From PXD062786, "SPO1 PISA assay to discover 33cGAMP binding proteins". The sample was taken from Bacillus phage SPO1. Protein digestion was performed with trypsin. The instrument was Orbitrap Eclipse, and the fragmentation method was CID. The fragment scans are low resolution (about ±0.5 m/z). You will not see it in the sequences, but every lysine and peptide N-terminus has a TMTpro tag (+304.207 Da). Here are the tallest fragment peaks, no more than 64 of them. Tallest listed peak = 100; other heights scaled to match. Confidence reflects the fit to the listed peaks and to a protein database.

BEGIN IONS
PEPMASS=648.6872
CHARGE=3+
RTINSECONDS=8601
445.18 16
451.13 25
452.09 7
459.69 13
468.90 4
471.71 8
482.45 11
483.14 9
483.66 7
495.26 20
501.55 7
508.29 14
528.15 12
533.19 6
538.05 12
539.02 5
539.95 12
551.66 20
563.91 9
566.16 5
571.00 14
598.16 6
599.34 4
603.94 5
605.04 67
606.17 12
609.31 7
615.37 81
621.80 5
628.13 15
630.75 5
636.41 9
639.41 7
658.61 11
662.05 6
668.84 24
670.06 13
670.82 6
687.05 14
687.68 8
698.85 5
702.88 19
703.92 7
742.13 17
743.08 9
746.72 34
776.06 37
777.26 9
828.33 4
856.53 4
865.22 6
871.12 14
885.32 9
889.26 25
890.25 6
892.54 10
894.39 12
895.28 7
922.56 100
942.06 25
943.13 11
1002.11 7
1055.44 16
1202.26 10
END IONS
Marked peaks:
mz,ion
605.04,y5
742.13,y6
871.12,y7
942.06,y8
471.71,y8++
533.19,b2
662.05,b3
776.06,b4
889.26,b5
1202.26,b8
885.32,b13++
528.15,y9++ or b7-H2O++
1055.44,y9 or b7-H2O
606.17,y5 isotope
743.08,y6 isotope
777.26,b4 isotope
890.25,b5 isotope
943.13,y8 isotope
Leading candidate: DLENIIAEHPLYGR, 0.99
Theoretical neutral mass: 1943.0437 Da | Precursor error: -2.0 ppm | Backbone bonds with an ion: 9 of 13 | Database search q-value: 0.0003 | Residues whose order the peaks leave open: D1-L2, P10-G13